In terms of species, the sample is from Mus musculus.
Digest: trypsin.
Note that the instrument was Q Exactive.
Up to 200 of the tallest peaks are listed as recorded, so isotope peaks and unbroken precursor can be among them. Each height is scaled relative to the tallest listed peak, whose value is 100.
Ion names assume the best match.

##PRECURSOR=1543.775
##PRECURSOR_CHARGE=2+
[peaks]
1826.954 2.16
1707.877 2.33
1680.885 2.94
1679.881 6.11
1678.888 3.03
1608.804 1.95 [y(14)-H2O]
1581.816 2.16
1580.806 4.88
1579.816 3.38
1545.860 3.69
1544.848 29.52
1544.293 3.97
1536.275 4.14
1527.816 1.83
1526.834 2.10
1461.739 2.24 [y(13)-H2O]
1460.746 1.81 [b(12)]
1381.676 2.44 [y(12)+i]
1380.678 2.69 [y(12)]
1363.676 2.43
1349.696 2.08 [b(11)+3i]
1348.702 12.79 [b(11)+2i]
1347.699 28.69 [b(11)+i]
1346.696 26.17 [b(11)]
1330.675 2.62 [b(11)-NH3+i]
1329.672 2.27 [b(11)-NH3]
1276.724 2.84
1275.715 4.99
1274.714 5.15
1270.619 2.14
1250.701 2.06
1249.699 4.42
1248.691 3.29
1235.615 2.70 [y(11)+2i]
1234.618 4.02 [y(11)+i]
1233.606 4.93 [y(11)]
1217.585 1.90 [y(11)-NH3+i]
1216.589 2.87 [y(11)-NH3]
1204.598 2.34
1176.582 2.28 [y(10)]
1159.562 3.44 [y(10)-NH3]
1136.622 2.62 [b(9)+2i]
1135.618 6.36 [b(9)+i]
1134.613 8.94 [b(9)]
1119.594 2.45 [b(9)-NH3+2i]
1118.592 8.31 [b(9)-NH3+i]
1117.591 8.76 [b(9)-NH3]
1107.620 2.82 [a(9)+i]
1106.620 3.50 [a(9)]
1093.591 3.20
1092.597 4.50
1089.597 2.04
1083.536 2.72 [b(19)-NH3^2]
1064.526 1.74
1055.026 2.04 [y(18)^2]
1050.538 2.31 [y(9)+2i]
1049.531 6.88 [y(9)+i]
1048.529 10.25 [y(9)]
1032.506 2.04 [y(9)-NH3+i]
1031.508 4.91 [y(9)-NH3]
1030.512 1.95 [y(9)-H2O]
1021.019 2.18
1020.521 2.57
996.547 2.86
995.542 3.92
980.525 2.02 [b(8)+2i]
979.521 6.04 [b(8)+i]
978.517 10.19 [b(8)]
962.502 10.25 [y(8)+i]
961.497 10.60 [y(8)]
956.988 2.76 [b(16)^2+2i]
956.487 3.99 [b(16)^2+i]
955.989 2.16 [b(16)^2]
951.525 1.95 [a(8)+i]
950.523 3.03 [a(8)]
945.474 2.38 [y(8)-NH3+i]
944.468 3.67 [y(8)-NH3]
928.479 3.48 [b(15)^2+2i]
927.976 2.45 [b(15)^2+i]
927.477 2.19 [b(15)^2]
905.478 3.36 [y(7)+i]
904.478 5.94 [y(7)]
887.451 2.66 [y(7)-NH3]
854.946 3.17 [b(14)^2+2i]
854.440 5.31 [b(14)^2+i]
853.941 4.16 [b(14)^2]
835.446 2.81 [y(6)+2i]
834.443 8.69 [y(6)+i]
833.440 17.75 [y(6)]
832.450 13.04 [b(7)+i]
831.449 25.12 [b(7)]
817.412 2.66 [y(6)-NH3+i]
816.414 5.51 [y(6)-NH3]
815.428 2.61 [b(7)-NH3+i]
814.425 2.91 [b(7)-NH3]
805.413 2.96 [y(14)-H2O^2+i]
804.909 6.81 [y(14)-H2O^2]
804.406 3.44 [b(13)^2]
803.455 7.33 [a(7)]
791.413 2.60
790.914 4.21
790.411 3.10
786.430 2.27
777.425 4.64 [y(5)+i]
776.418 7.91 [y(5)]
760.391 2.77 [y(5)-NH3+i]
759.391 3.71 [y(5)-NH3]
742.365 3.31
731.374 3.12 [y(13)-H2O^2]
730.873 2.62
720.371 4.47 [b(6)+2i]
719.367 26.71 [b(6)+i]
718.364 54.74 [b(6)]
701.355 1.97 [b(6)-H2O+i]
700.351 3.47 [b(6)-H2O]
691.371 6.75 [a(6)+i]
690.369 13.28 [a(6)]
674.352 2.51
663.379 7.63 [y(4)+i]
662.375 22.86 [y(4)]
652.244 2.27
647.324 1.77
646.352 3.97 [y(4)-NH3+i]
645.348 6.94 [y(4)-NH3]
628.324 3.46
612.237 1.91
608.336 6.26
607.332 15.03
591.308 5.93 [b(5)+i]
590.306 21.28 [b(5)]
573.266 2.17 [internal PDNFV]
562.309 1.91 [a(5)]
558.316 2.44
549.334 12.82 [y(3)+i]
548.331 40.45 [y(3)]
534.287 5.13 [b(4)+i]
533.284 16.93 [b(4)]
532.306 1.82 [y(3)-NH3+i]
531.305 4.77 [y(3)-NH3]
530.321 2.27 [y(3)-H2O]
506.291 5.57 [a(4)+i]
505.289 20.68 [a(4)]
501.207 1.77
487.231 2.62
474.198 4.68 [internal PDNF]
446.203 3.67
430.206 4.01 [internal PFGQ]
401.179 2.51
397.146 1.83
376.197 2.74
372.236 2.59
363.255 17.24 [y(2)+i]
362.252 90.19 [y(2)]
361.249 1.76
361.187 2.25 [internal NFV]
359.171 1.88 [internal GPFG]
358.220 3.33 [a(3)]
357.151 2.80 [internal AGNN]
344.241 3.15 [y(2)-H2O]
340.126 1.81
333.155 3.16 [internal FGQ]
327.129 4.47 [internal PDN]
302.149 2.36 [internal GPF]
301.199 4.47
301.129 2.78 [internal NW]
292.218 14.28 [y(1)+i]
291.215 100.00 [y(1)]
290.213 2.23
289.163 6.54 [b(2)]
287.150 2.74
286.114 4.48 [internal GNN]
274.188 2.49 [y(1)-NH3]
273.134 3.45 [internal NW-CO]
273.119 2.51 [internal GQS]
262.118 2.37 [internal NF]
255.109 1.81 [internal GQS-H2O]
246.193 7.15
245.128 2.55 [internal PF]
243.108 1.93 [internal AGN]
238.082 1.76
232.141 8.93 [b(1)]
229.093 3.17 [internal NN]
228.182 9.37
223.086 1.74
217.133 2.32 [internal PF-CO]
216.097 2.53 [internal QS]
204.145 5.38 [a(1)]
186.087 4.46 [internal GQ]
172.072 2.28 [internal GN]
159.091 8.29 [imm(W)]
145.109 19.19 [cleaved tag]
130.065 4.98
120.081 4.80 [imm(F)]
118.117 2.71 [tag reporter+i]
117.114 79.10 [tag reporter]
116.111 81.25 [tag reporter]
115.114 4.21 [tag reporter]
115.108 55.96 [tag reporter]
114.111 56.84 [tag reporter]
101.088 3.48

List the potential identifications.
(itraq4)-SGPFGQIFRPDNFVFGQSGAGNNWAK(itraq4)
Match probability: 99%
Could also be: none

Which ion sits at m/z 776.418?
At m/z 776.418: y(5), corresponding to the last 5 residues (NNWAK), charge 1+.

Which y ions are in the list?
y1, y2, y3, y4, y5, y6, y7, y8, y9, y10, y11, y12 and y18.